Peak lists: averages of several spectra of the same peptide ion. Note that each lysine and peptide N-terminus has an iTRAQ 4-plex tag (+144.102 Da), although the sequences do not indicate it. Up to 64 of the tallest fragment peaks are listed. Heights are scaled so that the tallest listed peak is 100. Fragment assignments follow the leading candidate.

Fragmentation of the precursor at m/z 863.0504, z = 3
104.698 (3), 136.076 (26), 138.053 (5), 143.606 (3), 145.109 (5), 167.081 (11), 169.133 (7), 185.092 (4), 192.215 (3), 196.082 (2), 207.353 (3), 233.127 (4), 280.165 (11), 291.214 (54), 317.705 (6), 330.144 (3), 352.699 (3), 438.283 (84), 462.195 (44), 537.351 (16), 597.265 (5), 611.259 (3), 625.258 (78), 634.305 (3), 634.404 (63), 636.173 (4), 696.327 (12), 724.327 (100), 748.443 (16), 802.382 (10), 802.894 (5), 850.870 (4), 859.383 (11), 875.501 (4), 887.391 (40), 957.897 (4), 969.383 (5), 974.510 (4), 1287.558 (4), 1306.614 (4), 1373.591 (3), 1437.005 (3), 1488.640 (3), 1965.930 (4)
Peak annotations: y1 = 291.21, y2 = 438.28, y3 = 537.35, y4 = 634.40, y4²⁺ = 317.71, y5 = 748.44, b3 = 462.20, b4 = 625.26, b5 = 724.33, b6 = 887.39, y7-H2O = 974.51, a4 = 597.27, a5 = 696.33, a6 = 859.38, immonium Y = 136.08, intact tag = 145.11
Possible identities:
- DSDYVYPS(ph)LESDEDNPVFK, 0.55
- DSDYVYPSLES(ph)DEDNPVFK, 0.45
The fragments leave the site open.
From protein: Lysine-specific demethylase PHF2 (Phf2, Q9WTU0)
Location: 866-884
Protein's organism: Mus musculus

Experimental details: Organism of origin: Mus musculus. Fragmentation was done with HCD.